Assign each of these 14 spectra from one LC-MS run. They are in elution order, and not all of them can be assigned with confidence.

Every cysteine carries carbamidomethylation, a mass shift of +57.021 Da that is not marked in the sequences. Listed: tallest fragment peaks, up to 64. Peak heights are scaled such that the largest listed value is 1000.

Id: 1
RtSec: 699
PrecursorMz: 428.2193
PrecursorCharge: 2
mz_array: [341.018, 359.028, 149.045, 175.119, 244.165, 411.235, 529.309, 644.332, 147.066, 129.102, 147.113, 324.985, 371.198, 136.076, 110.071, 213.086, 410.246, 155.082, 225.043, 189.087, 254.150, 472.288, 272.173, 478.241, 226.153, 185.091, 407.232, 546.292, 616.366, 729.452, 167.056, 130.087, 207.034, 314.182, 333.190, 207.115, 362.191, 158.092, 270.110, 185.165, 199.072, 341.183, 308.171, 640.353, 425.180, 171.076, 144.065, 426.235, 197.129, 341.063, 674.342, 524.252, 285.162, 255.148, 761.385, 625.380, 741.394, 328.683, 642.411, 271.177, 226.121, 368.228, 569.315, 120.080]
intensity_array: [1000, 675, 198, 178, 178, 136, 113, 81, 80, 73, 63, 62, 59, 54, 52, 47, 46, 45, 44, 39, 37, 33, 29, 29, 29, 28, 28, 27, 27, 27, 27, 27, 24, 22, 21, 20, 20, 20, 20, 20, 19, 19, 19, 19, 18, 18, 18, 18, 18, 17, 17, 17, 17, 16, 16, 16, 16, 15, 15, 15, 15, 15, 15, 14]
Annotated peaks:
y1-NH3+ 158.09
y1+ 175.12
y2-NH3+ 271.18
y7-H2O++ 362.19
y7++ 371.20
y4+ 472.29
y5+ 529.31
y6+ 644.33
y7+ 741.39
Peptide: GGPDGPSIR, 90%
Error: -0.7 ppm; Protein match: Epoxide hydrolase 2 (EPHX2, A0ABI0NXD2); Organism: Bos taurus; Measured neutral mass: 854.424 Da

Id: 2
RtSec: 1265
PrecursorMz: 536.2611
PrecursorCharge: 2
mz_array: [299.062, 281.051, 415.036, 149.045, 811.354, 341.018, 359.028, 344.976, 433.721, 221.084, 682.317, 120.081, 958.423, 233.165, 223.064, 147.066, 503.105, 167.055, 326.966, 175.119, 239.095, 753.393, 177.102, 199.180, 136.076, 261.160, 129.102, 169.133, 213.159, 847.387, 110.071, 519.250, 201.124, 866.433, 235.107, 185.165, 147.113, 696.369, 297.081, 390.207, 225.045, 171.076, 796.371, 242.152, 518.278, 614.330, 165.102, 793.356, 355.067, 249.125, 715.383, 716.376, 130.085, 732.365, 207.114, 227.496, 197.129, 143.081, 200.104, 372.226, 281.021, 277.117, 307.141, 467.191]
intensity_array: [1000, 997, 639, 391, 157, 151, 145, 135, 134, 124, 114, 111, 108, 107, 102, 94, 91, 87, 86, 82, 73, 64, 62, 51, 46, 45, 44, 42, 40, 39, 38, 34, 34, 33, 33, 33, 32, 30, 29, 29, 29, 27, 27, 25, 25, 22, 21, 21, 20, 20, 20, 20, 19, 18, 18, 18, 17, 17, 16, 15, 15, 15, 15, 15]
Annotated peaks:
imm F 120.08
imm Y 136.08
y1+ 175.12
a2+ 233.17
b2+ 261.16
b3+ 390.21
y4+ 519.25
b5+ 682.32
y6-H2O+ 793.36
y6+ 811.35
y7+ 958.42
Peptide: IFEYESQR, 90%
Error: +4.1 ppm; Protein match: EMD protein (EMD, Q3SX08); Organism: Bos taurus; Measured neutral mass: 1070.508 Da

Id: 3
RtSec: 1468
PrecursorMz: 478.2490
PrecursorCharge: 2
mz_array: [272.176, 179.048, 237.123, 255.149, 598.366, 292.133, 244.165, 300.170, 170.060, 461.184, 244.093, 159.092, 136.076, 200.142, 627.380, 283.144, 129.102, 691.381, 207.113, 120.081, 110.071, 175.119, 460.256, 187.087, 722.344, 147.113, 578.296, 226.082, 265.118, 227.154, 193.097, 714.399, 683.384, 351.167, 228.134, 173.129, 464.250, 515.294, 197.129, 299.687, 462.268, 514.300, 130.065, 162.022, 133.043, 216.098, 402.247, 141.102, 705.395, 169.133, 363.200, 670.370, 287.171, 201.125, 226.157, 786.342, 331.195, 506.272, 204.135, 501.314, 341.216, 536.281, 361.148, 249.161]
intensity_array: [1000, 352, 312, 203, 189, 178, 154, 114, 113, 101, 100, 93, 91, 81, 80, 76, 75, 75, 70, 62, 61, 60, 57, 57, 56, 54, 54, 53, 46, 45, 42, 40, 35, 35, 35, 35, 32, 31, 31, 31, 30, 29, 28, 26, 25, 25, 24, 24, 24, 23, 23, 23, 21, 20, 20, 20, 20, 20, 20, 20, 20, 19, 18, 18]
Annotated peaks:
y1-H2O+ 129.10
imm Y 136.08
y1+ 147.11
y2+ 204.14
a2+ 237.12
b2+ 265.12
y3-CH4SO+ 287.17
y3+ 351.17
y4+ 464.25
y5-CH4SO+ 514.30
y5+ 578.30
y6-CH4SO+ 627.38
y6+ 691.38
Peptide: TYLNLM[+15.9949]GK, 90%
Error: -1.1 ppm; Protein match: Plakophilin-1 (PKP1, Q28161); Organism: Bos taurus; Measured neutral mass: 954.483 Da

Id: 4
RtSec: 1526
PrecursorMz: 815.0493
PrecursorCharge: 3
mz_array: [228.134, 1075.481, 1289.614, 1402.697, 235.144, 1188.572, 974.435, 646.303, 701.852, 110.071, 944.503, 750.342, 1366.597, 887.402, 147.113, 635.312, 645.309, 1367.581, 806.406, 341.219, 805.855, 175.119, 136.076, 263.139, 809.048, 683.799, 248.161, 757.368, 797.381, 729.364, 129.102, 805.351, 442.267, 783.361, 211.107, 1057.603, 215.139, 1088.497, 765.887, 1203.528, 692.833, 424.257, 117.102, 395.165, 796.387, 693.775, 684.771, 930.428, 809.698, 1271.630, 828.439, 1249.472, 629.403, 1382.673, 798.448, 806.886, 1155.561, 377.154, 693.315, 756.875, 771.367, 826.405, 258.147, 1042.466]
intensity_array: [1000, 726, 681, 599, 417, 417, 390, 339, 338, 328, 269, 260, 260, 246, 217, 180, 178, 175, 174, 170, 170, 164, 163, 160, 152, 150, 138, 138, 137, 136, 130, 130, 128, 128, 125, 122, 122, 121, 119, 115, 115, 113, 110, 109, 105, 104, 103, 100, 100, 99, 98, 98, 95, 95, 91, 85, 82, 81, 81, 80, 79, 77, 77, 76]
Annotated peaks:
imm H 110.07
y1-H2O+ 129.10
y1+ 147.11
y2-H2O+ 258.15
b3-H2O+ 377.15
b3+ 395.17
b11-H2O++ 684.77
b11++ 693.78
y6-NH3+ 757.37
prec-H2O+++ 809.05
y14++ 826.41
y8+ 944.50
y9+ 1057.60
b18-H2O++ 1075.48
b10+ 1249.47
Peptide: EQHMEHQEAEHLGLQLEQEK, 90%
Error: +1.1 ppm; Protein match: IVL protein (IVL, A6QNU2); Organism: Bos taurus; Measured neutral mass: 2442.126 Da

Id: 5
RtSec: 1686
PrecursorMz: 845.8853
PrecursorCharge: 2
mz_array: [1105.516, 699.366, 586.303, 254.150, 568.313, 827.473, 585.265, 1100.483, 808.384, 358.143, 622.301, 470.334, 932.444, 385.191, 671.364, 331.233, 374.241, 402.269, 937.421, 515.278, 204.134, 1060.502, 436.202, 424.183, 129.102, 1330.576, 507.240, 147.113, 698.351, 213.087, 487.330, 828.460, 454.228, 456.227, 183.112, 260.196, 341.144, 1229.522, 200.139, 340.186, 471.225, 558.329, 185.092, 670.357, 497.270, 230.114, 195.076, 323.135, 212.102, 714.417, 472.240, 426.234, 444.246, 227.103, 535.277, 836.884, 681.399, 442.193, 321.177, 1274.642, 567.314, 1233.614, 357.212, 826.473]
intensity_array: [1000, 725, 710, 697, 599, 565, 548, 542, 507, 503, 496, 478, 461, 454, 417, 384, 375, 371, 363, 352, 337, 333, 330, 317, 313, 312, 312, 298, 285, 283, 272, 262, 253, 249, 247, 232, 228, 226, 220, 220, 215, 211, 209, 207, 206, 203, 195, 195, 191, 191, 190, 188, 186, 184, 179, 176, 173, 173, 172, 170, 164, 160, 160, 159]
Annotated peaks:
prec-H2O++ 836.88
y9+ 932.44
y10+ 1060.50
y12+ 1274.64
Peptide: QCQTLQGSVADAEQR, 60%; alternatively something else, 40%
Measured neutral mass: 1689.756 Da
Another precursor seems to contribute: ETQTEYEWSVDSSK/2 at m/z 844.87, with y1+ 147.11, y3+ 321.18, y4+ 436.20, y6+ 622.30, y7+ 808.38, y8+ 937.42, y9+ 1100.48, y11+ 1330.58

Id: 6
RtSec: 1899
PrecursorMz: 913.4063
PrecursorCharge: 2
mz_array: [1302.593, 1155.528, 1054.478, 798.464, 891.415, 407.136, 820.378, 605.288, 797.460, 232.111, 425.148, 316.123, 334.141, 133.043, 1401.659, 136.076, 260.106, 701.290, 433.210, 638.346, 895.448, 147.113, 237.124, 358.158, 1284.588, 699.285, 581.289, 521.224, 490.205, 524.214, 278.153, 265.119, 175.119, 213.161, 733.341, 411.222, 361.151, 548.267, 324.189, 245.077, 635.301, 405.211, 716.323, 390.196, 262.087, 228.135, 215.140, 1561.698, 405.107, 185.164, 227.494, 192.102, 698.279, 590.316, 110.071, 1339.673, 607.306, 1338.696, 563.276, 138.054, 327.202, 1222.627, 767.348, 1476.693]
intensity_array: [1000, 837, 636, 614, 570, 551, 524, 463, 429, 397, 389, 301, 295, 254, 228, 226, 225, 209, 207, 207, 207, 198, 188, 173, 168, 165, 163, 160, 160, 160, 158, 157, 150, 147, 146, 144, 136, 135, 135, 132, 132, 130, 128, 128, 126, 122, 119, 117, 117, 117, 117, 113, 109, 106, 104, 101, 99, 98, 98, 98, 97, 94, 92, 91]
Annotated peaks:
imm C(cam) 133.04
imm Y 136.08
y1+ 147.11
internal-CV-CO 232.11
a2+ 237.12
internal-CV 260.11
internal-TC 262.09
b2+ 265.12
internal-TCV 361.15
y3+ 390.20
b3-H2O+ 407.14
b3+ 425.15
b4+ 524.21
y5+ 548.27
y6+ 605.29
y7-NH3+ 716.32
y7+ 733.34
y8+ 820.38
y9+ 891.42
y10+ 1054.48
y11+ 1155.53
y12-H2O+ 1284.59
y12+ 1302.59
y13+ 1401.66
y14+ 1561.70
Peptide: YTCVFTYASQGGTNEK, 99%
Error: -0.4 ppm; Protein match: Myeloid-derived growth factor (MYDGF, P62248); Organism: Bos taurus; Measured neutral mass: 1824.798 Da

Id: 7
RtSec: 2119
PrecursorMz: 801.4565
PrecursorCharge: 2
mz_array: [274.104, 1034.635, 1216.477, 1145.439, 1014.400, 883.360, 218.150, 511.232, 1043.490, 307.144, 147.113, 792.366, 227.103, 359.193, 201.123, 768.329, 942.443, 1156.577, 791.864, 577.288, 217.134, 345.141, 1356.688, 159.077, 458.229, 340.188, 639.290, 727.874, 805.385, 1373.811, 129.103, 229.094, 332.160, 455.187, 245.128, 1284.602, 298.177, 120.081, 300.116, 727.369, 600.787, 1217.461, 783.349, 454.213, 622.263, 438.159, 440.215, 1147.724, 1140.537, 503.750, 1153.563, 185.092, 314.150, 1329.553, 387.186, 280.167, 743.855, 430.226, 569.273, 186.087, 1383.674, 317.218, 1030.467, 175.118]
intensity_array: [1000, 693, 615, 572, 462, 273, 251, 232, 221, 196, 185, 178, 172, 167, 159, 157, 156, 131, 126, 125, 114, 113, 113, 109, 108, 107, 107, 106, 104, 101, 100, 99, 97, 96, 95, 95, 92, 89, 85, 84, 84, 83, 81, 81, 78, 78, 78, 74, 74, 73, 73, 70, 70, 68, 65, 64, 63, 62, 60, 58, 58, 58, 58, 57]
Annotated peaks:
y1-H2O+ 129.10
y1+ 147.11
b2+ 229.09
b4-NH3+ 438.16
b4+ 455.19
y9+ 1034.64
y10+ 1147.72
y12+ 1373.81
Peptide: NNPEIPELPRPVVK, 90%
Error: +3.0 ppm; Protein match: ATP-dependent RNA helicase (DDX31, A0AAA9RRF7); Organism: Bos taurus; Measured neutral mass: 1600.898 Da
Another precursor seems to contribute: FPSLLTHNENMVAK/2 at m/z 800.91, with y2+ 218.15, b2+ 245.13, y3+ 317.22, b3+ 332.16, y7+ 805.39, y8+ 942.44, y9+ 1043.49, b10+ 1153.56, y10+ 1156.58, b11+ 1284.60, y12+ 1356.69, b12+ 1383.67

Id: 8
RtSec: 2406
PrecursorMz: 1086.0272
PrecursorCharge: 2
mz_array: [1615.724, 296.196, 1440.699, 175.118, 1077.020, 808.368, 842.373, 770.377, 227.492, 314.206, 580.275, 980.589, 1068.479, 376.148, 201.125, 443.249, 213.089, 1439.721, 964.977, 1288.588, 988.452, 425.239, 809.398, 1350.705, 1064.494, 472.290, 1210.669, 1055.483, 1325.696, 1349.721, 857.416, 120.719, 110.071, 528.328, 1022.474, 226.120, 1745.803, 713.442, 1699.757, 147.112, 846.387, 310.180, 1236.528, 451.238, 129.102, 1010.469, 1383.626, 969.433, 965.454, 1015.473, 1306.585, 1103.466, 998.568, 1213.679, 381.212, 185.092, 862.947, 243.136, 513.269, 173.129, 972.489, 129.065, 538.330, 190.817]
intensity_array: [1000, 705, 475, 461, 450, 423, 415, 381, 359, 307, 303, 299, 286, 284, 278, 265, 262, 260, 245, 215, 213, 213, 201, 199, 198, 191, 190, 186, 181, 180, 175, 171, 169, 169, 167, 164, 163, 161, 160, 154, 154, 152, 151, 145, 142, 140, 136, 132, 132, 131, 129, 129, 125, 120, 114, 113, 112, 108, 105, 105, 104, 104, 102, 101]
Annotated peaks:
y1-H2O+ 129.10
y1+ 147.11
a2+ 173.13
b2+ 201.13
b3-H2O+ 296.20
y2+ 310.18
b3+ 314.21
y3+ 381.21
internal-SILE 443.25
internal-PETGK 513.27
b5-H2O+ 538.33
y6+ 770.38
y14++ 808.37
y7+ 857.42
y8+ 988.45
prec-H2O++ 1077.02
y9+ 1103.47
y11+ 1288.59
y14+ 1615.72
Peptide: ISILEPETGKDMSPYEAYK, 95%
Error: -4.9 ppm; Protein match: Envoplakin (EVPL, E1B9N6); Organism: Bos taurus; Measured neutral mass: 2170.040 Da

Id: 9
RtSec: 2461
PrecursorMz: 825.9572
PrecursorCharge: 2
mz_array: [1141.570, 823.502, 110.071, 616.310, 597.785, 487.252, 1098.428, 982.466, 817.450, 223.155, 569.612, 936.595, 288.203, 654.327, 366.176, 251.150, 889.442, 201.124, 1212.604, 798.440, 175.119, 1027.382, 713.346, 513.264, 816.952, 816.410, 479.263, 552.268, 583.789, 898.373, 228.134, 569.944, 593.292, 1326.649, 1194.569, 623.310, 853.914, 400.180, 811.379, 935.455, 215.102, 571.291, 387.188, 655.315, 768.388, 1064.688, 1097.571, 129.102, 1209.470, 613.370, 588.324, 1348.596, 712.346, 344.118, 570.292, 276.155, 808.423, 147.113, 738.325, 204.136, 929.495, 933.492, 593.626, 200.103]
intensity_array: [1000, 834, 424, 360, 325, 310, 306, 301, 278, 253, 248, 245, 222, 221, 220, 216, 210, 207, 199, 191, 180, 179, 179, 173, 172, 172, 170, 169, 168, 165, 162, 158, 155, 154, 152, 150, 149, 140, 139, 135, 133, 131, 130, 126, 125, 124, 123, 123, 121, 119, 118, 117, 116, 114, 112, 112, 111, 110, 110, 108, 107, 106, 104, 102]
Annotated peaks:
y1+ 175.12
b2+ 200.10
y5+ 613.37
b7-NH3+ 811.38
prec-H2O++ 816.95
prec-NH3++ 817.45
y7+ 823.50
y8+ 936.60
y9+ 1064.69
Peptide: QAEEEKLPLPELVR, 90%
Error: +0.6 ppm; Protein match: Ubiquitin carboxyl-terminal hydrolase (USP5, F1N3P2); Organism: Bos taurus; Measured neutral mass: 1649.900 Da
Another precursor seems to contribute: HIDIHPENTHILDGNAADLQAECDAFEEK/4 at m/z 826.38, with y1+ 147.11, b2+ 251.15, y2+ 276.16, b3+ 366.18, b4+ 479.26, y4+ 552.27, b10+ 1194.57

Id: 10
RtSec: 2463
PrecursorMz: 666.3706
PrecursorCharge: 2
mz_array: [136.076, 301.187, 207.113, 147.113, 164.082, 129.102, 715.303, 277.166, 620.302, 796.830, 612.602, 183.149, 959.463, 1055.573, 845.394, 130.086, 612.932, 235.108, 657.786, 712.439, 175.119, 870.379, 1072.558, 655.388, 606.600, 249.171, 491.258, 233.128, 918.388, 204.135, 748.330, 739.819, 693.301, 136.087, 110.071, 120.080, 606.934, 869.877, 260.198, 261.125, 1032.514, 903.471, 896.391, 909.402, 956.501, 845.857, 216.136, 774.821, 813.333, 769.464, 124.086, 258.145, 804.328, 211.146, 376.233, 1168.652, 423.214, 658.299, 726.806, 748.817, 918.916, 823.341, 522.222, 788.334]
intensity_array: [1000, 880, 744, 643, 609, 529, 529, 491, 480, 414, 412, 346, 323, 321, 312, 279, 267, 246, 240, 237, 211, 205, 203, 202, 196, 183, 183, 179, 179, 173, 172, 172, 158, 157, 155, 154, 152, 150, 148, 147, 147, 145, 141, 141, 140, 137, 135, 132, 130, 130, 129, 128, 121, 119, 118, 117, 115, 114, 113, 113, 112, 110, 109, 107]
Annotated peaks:
imm F 120.08
y1-H2O+ 129.10
y1-NH3+ 130.09
y1+ 147.11
y2+ 204.14
a2+ 207.11
b2+ 235.11
y3+ 301.19
b7+ 620.30
y7+ 712.44
y8+ 769.46
Peptide: SFTGGLGQLAVPGK, 90%
Error: +1.6 ppm; Protein match: TSC22 domain family member 4 (TSC22D4, E1BFH5); Organism: Bos taurus; Measured neutral mass: 1330.727 Da

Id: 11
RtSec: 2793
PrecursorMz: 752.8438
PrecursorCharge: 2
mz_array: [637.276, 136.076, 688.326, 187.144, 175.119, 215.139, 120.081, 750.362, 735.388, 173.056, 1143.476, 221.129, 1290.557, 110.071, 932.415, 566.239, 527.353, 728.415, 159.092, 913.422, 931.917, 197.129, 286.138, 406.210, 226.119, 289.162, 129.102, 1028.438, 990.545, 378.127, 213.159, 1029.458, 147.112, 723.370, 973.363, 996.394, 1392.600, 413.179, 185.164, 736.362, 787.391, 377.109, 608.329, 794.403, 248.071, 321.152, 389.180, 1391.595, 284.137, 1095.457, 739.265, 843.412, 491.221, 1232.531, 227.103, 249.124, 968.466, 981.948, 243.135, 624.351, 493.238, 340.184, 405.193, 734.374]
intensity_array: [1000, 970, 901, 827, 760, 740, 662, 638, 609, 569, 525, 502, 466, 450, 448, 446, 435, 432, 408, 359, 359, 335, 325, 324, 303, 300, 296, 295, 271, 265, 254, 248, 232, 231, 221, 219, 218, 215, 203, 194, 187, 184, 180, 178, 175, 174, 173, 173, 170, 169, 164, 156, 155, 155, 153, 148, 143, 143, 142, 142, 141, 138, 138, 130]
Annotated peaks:
imm F 120.08
y1-H2O+ 129.10
imm Y 136.08
y1+ 147.11
a2+ 187.14
b2-H2O+ 197.13
b2+ 215.14
internal-FDD 378.13
y3-NH3+ 389.18
y3+ 406.21
y4+ 566.24
y5+ 637.28
y6+ 750.36
y7+ 913.42
y8+ 1028.44
y9+ 1143.48
y10+ 1290.56
y11+ 1391.60
y11+ isotope 1392.60
Peptide: ITFDDYIACCVK, 99%
Error: -0.5 ppm; Protein match: Sorcin (SRI, A0A3Q1M7S5); Organism: Bos taurus; Measured neutral mass: 1503.673 Da

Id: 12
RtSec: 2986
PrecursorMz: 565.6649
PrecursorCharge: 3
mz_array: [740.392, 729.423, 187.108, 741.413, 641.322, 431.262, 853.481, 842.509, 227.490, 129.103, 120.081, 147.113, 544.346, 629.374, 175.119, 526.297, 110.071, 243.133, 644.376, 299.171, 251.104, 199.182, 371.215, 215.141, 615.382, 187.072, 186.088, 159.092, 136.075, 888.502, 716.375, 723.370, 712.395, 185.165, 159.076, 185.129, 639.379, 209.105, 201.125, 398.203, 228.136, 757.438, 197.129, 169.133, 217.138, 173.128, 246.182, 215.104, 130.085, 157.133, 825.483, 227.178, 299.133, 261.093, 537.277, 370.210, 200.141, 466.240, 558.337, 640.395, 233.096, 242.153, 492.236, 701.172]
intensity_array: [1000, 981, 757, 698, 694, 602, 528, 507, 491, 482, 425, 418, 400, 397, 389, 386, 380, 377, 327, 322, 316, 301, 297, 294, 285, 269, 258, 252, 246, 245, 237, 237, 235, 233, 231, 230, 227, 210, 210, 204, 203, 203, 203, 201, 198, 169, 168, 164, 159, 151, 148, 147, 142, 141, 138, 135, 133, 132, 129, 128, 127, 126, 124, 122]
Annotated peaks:
y1-H2O+ 129.10
y1-NH3+ 130.09
y1+ 147.11
a2+ 187.11
b2+ 215.10
internal-ALG 242.15
y2+ 246.18
internal-INA 299.17
internal-ALGQ 370.21
internal-PSNV 398.20
y4+ 431.26
y5+ 544.35
y6+ 615.38
b6+ 641.32
y7-NH3+ 712.40
b7-NH3+ 723.37
y7+ 729.42
b7+ 740.39
y8-NH3+ 825.48
y8+ 842.51
b8+ 853.48
Peptide: DVKPSNVLINALGQVK, 99%
Error: +0.1 ppm; Protein match: Dual specificity mitogen-activated protein kinase kinase 6 (MAP2K6, Q5E9X2); Organism: Bos taurus; Measured neutral mass: 1693.973 Da

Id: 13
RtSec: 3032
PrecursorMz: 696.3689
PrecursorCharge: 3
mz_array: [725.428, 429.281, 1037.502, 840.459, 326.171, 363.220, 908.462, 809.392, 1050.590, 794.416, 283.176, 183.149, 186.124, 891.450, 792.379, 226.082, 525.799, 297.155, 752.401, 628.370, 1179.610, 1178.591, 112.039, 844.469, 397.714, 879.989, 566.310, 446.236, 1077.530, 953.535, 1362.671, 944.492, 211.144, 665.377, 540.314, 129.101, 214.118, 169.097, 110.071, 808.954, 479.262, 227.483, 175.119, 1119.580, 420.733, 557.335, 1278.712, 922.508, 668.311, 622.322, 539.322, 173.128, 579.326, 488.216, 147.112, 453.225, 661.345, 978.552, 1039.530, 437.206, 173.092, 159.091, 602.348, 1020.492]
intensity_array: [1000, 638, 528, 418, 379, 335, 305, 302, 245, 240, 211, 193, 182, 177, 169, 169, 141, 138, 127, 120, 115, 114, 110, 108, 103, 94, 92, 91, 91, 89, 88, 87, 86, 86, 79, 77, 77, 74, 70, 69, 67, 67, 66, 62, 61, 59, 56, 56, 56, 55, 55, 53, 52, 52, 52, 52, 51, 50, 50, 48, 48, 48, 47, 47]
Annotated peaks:
imm H 110.07
y1-H2O+ 129.10
y1+ 147.11
internal-PA 169.10
internal-PL-CO 183.15
internal-GK 186.12
internal-PL 211.14
b2-H2O+ 226.08
internal-PGK 283.18
internal-PAQ 297.16
internal-VEP 326.17
y7++ 363.22
y8++ 420.73
y4+ 429.28
internal-PFAH 453.23
internal-HLVE 479.26
b4+ 488.22
y10++ 525.80
y5-NH3+ 540.31
y5+ 557.34
internal-PFAHL 566.31
internal-PAQPGK 579.33
internal-PLDPAQ 622.32
y6+ 628.37
internal-PFAHLV 665.38
y7+ 725.43
b7-NH3+ 792.38
b7+ 809.39
y8+ 840.46
b8-NH3+ 891.45
b8+ 908.46
y17++ 922.51
y9+ 953.54
b9-NH3+ 1020.49
b9+ 1037.50
y10+ 1050.59
y12+ 1278.71
b12+ 1362.67
Peptide: [+42.0106]-SNPFAHLVEPLDPAQPGKK, 99%
Error: +0.1 ppm; Protein match: Cytoplasmic aconitate hydratase (ACO1, Q0VCU1); Organism: Bos taurus; Measured neutral mass: 2086.085 Da

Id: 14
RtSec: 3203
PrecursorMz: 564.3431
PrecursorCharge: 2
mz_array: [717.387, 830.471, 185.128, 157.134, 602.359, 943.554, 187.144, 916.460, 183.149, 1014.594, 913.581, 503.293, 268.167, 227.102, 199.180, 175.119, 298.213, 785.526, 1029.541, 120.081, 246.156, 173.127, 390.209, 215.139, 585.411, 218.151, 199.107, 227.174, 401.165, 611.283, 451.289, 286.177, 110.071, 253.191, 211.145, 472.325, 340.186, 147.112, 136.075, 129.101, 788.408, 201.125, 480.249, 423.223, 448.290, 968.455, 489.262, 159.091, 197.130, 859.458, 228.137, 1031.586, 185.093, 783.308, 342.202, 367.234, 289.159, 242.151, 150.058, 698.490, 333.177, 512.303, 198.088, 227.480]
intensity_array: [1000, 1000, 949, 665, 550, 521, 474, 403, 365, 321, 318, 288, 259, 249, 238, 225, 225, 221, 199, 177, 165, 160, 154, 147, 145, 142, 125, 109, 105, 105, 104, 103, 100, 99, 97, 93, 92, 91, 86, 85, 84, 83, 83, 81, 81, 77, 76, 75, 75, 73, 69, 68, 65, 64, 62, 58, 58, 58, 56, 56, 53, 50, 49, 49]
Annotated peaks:
a2+ 157.13
y1+ 175.12
b2+ 185.13
internal-LT-CO 187.14
internal-LT-H2O 197.13
internal-IL-CO 199.18
internal-LT 215.14
internal-IL 227.17
y2+ 289.16
b3+ 298.21
internal-ILD 342.20
y3+ 390.21
y4+ 503.29
y5+ 602.36
y6+ 717.39
y7+ 830.47
y8+ 943.55
y9+ 1014.59
Peptide: IAILDVLTNR, 99%
Error: +0.6 ppm; Protein match: Annexin A9 (ANXA9, Q3ZC08); Organism: Bos taurus; Measured neutral mass: 1126.672 Da

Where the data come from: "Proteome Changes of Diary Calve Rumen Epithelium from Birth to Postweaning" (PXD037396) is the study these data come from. Source species: Bos taurus. Experimental condition: strain: Holstein; material: rumen epithelium. Proteolysis: trypsin. The instrument was Q Exactive HF, and the fragmentation method was HCD.